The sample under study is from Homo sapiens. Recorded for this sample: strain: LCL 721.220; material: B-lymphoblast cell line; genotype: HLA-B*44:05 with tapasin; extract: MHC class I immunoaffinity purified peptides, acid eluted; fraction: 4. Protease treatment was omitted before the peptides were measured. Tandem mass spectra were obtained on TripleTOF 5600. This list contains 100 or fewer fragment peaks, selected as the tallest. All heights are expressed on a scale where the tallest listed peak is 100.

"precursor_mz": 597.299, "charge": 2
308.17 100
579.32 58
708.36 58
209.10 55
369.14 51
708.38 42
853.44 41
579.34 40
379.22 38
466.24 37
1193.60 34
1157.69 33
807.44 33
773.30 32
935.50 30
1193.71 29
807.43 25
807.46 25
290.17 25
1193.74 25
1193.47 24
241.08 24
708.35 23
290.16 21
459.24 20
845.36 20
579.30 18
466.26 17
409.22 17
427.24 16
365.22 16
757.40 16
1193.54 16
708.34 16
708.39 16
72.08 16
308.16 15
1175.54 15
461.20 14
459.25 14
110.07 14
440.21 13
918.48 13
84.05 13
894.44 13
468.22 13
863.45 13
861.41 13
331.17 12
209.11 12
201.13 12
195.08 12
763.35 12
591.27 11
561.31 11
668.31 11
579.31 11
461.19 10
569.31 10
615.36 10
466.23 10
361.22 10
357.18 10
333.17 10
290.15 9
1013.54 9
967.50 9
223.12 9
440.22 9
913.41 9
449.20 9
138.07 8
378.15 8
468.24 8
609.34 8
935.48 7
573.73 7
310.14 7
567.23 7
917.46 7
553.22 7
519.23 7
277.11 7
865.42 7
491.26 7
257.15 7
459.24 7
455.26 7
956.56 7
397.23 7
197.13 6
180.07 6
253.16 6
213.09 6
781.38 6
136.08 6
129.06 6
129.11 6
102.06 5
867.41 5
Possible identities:
1) EEQVEIRSGF [0.99]
Share of listed intensity explained: 23%
Cleavages seen: 6 of 9
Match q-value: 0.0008
Residues the ladder does not order: S8-F10
Peak assignments: immonium V (72.08), b2-H2O (241.08), y5²⁺ (290.16), y3 (310.14), b3-H2O (369.14), y8-H2O²⁺ (459.24), y4 (466.24), y8²⁺ (468.24), y5-H2O (561.31), y5 (579.32), y6 (708.36), y7 (807.43), b7-NH3 (867.41), y8-NH3 (918.48), y8 (935.50)